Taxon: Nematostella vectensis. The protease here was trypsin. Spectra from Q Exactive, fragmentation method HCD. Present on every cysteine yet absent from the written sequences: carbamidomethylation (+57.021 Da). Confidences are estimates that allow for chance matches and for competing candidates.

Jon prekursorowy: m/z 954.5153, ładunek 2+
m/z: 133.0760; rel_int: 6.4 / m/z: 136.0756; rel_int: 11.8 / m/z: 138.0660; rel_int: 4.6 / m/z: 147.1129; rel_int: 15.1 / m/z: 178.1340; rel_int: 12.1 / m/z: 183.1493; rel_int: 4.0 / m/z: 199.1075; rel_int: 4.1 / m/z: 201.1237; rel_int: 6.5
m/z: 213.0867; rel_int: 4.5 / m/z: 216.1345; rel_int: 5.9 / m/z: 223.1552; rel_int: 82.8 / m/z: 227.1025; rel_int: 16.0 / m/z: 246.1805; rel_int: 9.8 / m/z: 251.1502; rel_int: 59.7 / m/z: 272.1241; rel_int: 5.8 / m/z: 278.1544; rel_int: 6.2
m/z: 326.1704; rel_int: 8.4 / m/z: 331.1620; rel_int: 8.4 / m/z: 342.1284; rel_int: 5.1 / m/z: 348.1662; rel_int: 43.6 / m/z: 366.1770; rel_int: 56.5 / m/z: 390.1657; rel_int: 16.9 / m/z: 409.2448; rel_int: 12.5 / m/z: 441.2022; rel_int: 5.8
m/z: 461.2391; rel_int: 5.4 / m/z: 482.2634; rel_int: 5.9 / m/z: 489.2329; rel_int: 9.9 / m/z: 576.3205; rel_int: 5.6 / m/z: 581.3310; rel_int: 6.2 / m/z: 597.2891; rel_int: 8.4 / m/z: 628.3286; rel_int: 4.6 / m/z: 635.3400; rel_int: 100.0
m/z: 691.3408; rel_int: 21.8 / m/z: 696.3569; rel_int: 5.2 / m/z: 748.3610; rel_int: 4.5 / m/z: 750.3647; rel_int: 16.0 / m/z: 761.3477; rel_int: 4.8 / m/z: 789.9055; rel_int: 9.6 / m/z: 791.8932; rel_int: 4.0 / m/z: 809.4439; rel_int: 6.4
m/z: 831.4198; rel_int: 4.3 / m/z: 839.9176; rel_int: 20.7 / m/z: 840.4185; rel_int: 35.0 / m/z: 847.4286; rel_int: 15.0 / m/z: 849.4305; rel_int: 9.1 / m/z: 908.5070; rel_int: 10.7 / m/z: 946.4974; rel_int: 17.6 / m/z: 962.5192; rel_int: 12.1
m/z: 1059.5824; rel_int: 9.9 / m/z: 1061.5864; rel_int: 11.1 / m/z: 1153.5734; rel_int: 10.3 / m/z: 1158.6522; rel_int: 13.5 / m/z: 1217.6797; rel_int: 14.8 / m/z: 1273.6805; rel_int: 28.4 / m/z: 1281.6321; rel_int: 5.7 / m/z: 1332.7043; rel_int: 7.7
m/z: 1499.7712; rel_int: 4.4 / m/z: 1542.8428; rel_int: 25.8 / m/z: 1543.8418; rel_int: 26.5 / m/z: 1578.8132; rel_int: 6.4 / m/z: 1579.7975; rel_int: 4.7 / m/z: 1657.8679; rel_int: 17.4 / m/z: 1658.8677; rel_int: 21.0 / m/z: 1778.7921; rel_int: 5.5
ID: HIDPIDGVVLVDPEYVK
ID confidence: 90%
Close rivals: -
Bonds covered: 13 of 16
Source protein: Arrestin C-terminal-like domain-containing protein (NEMVEDRAFT_v1g97737, A7RYJ9)
Protein positions: 29-45
Ions assigned: 136.0756 -> immonium Y, 147.1129 -> y1, 199.1075 -> PE-CO internal, 213.0867 -> DP internal, 223.1552 -> a2, 227.1025 -> PE internal, 246.1805 -> y2, 251.1502 -> b2, 272.1241 -> DGV internal, 326.1704 -> IDP internal, 342.1284 -> DPE internal, 348.1662 -> b3-H2O, 366.1770 -> b3, 390.1657 -> PEY internal, 409.2448 -> y3, 482.2634 -> PIDGV internal, 489.2329 -> PEYV internal, 581.3310 -> PIDGVV internal, 635.3400 -> y5, 691.3408 -> b6, 748.3610 -> b7, 750.3647 -> y6, 831.4198 -> y7-H2O, 847.4286 -> b8, 849.4305 -> y7, 946.4974 -> b9, 962.5192 -> y8, 1059.5824 -> b10, 1061.5864 -> y9, 1158.6522 -> b11, 1217.6797 -> y11, 1273.6805 -> b12, 1332.7043 -> y12, 1499.7712 -> b14, 1542.8428 -> y14, 1543.8418 -> y14 iso1, 1657.8679 -> y15, 1658.8677 -> y15 iso1